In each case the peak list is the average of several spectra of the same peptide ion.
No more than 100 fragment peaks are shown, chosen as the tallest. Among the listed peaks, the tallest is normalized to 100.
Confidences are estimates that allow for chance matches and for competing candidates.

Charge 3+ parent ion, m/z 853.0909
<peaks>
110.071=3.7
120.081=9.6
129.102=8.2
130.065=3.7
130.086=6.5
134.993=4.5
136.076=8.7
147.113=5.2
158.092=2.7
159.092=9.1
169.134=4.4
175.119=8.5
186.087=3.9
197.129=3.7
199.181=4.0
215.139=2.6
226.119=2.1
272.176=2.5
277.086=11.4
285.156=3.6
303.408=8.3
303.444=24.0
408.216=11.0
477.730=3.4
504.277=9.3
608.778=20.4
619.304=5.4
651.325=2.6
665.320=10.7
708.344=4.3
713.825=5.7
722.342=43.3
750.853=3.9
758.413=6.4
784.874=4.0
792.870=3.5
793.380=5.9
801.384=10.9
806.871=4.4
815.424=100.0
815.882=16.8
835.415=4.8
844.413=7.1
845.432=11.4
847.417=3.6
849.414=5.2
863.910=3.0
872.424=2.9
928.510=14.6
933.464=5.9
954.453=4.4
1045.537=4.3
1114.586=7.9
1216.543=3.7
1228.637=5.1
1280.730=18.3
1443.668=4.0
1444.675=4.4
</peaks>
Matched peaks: 175.119 is y1 +R; 504.277 is y4 +SIE; 619.304 is y5 +D; 815.424 is y7 +PV; 408.216 is y7++; 928.510 is y8 +I; 1114.586 is y9 +W; 1228.637 is y10 +N; 186.087 is b2 +NA; 285.156 is b3 +V; 954.453 is b8; 477.730 is b8++; 1216.543 is b10 +FD; 608.778 is b10++; 665.320 is b11++ +L; 1443.668 is b12 +N; 722.342 is b12++; 713.825 is b12-NH3++; 806.871 is b13-NH3++; 158.092 is a2; 847.417 is p-NH3+++; 169.134 is int(PV-CO); 197.129 is int(PV); 110.071 is H immonium; 120.081 is F immonium; 159.092 is W immonium; 1444.675 is b12 M+1
Sequences that fit:
1. NAVFRHNDFDLNWIPVDSIER - 99%
Calculated mass: 2556.2510 Da
Backbone bonds with an ion: 11 of 20
Species: Escherichia coli
Residues whose order the peaks leave open: N1-A2, F4-D8, F9-D10, P15-V16, S18-E20

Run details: This sample is of Escherichia coli origin. MS/MS fragmentation: HCD.